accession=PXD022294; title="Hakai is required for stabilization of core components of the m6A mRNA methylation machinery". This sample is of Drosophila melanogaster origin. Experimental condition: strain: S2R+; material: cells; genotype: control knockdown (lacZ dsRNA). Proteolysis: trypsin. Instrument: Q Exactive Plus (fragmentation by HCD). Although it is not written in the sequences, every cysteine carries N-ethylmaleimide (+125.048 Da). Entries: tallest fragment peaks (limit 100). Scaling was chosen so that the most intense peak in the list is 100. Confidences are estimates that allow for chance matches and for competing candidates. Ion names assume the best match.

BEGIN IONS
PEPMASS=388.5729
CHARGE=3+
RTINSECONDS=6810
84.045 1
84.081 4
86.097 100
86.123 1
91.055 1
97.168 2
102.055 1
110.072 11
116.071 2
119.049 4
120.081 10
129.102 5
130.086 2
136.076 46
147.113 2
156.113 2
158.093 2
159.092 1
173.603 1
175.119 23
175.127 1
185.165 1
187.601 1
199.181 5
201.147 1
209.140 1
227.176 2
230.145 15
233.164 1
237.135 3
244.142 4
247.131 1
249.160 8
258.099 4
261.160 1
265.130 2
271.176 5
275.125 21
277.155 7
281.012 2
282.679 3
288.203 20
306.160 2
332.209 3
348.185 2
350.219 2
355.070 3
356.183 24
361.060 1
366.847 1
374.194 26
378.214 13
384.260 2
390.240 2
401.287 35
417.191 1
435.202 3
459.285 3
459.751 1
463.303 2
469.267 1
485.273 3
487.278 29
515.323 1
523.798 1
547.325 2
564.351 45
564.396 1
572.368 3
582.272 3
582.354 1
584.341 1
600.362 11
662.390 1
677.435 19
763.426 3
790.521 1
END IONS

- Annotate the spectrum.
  {"175.119": "y1", "288.203": "y2", "401.287": "y3", "201.147": "y3²⁺", "564.351": "y4", "282.679": "y4²⁺", "677.435": "y5", "790.521": "y6", "275.125": "b2", "374.194": "b3", "187.601": "b3²⁺", "487.278": "b4", "244.142": "b4²⁺", "600.362": "b5", "763.426": "b6", "158.093": "y1-NH3", "271.176": "y2-NH3", "384.260": "y3-NH3", "547.325": "y4-NH3", "356.183": "b3-H2O", "469.267": "b4-H2O", "582.354": "b5-H2O", "247.131": "a2", "459.285": "a4", "572.368": "a5", "199.181": "int LL-CO", "209.140": "int HV-CO", "227.176": "int LL", "237.135": "int HV", "249.160": "int LY-CO", "277.155": "int LY", "350.219": "int HVL", "390.240": "int LLY", "463.303": "int HVLL", "86.097": "L/I immonium", "110.072": "H immonium", "136.076": "Y immonium"}

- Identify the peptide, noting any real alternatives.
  {"HHVLLYLIR": "almost certain"}